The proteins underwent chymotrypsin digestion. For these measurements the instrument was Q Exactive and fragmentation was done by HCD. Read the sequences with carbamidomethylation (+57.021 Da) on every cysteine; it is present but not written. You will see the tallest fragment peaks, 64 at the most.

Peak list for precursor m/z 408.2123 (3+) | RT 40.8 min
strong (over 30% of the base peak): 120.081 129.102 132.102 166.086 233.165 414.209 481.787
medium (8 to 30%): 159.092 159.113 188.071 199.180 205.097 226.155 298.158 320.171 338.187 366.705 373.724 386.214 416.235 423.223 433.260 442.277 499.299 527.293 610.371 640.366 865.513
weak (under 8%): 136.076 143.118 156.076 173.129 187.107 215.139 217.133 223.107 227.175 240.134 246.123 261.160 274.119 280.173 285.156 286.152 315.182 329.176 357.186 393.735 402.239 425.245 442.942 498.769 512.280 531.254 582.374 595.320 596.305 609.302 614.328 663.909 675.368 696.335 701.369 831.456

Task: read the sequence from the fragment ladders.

The precursor ion at m/z 408.2123 carries charge 3+, so its neutral mass is 1221.615 Da.

The y series goes from the C-terminus, and its starting value is water plus a proton (19.018):
y1 166.086: +147.068 = F
y3 423.223: +257.137 = a mass that would fit E + K, or R + T
y4 609.302: +186.079 = W
y5 696.335: +87.033 = S
The last y ion falls 526.29 short of MH+, which corresponds to an unassigned stretch

Starting from a proton (1.007), the b series reads from the N-terminus:
b2 286.152: +285.145 = a mass that would fit E + R, or V + W
b3 357.186: +71.034 = A
b4 414.209: +57.023 = G
b5 527.293: +113.084 = L/I
b6 614.328: +87.035 = S

These steps get as far as <285.145>AGLSW<257.137>F, leaving the gaps open. Any L could be I.

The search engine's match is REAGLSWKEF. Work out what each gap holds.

- RE: calculated 285.144, observed 285.145
- KE: calculated 257.138, observed 257.137
Its calculated mass is 1221.614 Da, and the precursor gives 1221.615.

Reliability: almost certain
Interpreted peaks: 120.081 = immonium F, 159.092 = immonium W, 166.086 = y1, 286.152 = b2, 357.186 = b3, 386.214 = a4, 414.209 = b4, 423.223 = y3, 499.299 = a5, 527.293 = b5, 531.254 = int SWKE, 609.302 = y4, 614.328 = b6, 696.335 = y5